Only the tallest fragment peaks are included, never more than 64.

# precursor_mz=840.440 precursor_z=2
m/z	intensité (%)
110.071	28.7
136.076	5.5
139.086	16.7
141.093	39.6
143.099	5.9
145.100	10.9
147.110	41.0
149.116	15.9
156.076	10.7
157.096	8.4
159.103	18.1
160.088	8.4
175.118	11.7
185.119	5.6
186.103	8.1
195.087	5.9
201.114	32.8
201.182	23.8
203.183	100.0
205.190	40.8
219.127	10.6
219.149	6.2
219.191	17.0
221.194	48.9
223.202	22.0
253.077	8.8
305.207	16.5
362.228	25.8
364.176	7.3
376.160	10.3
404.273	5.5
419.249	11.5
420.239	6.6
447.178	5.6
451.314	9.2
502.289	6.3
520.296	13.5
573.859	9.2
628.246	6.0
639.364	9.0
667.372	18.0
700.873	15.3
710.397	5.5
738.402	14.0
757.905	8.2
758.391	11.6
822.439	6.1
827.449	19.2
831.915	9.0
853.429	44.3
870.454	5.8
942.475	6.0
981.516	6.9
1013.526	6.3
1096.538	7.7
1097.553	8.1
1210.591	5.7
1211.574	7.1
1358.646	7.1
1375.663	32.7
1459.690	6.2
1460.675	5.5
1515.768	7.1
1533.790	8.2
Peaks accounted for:
853.43,b6
362.23,b1
827.45,y4
667.37,b4
700.87,b8^2+
738.40,b5
520.30,b3
419.25,b2
831.92,precursor-NH3^2+
757.91,b9^2+
502.29,b3-H2O
1013.53,y6
942.48,y5
Putative peptide: (itraq8)-GGTFADK(itraq8)DNF (high)
Elemental formula: C61[13C]14H114N18[15N]2O23 | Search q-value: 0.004 | Precursor neutral mass: 1678.865 Da | Residues the ladder does not order: K7-D8

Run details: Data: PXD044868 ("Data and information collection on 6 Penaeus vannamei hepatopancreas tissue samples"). The specimen is from Penaeus vannamei. Conditions of this sample: material: hepatopancreas; treatment: white spot syndrome virus infection; time: 12 h post infection. The digest was prepared with trypsin. MS instrument: Q Exactive HF.